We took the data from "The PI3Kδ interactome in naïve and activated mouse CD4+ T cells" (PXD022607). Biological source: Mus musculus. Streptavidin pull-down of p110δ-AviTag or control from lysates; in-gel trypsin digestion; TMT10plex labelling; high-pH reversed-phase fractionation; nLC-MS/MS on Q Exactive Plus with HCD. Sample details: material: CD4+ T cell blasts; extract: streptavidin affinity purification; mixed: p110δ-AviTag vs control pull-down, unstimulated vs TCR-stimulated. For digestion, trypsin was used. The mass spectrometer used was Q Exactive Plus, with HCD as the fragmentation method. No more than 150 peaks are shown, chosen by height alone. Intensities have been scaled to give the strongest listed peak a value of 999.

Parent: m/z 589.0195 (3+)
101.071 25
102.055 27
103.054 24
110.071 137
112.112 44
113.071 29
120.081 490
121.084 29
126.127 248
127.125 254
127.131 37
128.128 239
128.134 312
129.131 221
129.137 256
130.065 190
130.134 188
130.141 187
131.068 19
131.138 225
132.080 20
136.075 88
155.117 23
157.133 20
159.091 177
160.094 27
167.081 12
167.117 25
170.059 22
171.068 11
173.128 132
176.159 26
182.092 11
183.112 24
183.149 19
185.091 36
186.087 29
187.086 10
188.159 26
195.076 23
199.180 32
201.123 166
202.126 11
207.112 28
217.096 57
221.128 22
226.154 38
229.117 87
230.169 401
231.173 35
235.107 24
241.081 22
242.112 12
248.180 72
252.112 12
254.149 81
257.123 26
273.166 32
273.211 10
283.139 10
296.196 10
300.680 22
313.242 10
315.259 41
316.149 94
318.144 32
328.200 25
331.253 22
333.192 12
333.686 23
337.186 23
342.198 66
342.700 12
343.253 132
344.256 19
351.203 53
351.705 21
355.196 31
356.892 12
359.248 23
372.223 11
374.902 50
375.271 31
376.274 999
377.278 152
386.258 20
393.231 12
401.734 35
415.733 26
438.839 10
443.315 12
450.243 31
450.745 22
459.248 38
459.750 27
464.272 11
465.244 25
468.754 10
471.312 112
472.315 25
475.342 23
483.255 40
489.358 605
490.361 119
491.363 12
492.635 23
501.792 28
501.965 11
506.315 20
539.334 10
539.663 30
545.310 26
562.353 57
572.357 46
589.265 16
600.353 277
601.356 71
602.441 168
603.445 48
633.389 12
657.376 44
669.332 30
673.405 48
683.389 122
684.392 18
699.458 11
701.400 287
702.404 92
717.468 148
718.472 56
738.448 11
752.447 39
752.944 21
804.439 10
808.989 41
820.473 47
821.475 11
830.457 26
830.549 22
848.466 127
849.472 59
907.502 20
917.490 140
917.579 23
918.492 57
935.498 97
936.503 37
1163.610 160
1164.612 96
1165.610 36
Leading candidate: [TMT6plex]-LQETFSLDLLK[TMT6plex] (99%)
Modifications: a TMT 6/10/11-plex tag on the N-terminus and a TMT 6/10/11-plex tag on K11
Molecular formula: C76[13C]8H139N15[15N]2O23
Monoisotopic mass: 1764.0439 Da
Precursor mass error: -4.1 ppm
Matched intensity: 77%
Backbone bonds with an ion: 10 of 10
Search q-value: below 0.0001
Protein match: Large ribosomal subunit protein mL44 (Mrpl44, Q9CY73)
Location: 79-89
Protein's organism: Mus musculus
Peak annotations: 101.071 Imm-Q, 102.055 Imm-E, 120.081 Imm-F, 121.084 Imm-F 13C, 126.127 reporter, 127.125 reporter, 127.131 reporter, 128.128 reporter, 128.134 reporter, 129.131 reporter, 129.137 reporter, 130.134 reporter, 130.141 reporter, 131.138 reporter, 173.128 int(SL-CO), 183.112 int(SL-H2O), 201.123 int(SL), 202.126 int(SL) 13C, 207.112 int(FS-CO), 217.096 int(FS-H2O), 229.117 int(LD), 230.169 whole tag, 231.173 whole tag 13C, 235.107 int(FS), 315.259 a1, 316.149 int(SLD), 342.198 int(LDL), 343.253 b1, 344.256 b1 13C, 359.248 y1-NH3, 376.274 y1, 377.278 y1 13C, 443.315 a2, 471.312 b2, 472.315 b2 13C, 489.358 y2, 490.361 y2 13C, 491.363 y2 13C2, 572.357 a3, 600.353 b3, 601.356 b3 13C, 602.441 y3, 603.445 y3 13C, 673.405 a4, 683.389 b4-H2O, 684.392 b4-H2O 13C, 699.458 y4-H2O, 701.400 b4, 702.404 b4 13C, 717.468 y4, 718.472 y4 13C, 820.473 a5, 821.475 a5 13C, 830.457 b5-H2O, 830.549 y5, 848.466 b5, 849.472 b5 13C, 907.502 a6, 917.490 b6-H2O, 917.579 y6, 918.492 b6-H2O 13C, 935.498 b6, 936.503 b6 13C, 1163.610 b8, 1164.612 b8 13C, 1165.610 b8 13C2